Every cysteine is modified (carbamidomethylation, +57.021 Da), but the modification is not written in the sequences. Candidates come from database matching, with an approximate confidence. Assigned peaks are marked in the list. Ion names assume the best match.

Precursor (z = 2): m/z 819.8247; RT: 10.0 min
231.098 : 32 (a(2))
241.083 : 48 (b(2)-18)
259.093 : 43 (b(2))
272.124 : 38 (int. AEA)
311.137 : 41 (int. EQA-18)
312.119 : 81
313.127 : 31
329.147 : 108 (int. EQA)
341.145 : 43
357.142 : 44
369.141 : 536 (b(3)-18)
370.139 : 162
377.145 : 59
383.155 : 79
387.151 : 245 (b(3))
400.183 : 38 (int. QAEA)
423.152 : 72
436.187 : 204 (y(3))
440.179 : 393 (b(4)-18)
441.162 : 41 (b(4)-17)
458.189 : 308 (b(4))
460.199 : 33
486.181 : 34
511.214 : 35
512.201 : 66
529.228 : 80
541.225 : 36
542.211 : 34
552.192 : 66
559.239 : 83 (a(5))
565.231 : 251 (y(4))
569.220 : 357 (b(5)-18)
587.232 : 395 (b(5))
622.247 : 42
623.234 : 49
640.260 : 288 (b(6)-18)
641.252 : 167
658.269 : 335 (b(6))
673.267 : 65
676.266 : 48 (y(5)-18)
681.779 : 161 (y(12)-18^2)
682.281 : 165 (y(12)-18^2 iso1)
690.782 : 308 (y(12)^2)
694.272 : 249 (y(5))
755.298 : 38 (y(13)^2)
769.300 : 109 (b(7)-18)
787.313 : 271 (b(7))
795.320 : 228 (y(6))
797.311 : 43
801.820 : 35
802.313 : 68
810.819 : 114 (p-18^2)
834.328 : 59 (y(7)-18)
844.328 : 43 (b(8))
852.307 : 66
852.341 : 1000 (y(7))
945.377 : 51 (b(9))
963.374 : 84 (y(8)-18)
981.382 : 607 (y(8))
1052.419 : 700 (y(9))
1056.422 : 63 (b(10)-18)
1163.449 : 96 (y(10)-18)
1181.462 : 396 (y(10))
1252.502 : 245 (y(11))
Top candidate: EEQAEAEGTEECEK
Est. probability: 0.99
Mods: only the fixed ones; Formula: C63H99N17O32S; Calculated mass: 1637.6363 Da; Error: -0.9 ppm; Matched intensity: 86%; Bonds covered: 11 of 13

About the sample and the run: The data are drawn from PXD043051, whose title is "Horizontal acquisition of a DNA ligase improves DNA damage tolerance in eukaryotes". The sample material stems from Adineta vaga. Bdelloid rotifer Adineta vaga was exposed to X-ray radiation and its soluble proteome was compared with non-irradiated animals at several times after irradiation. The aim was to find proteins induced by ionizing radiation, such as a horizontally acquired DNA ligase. Sample details: material: whole animal soluble protein extract. Digestion enzyme: trypsin. The instrument used was timsTOF Pro.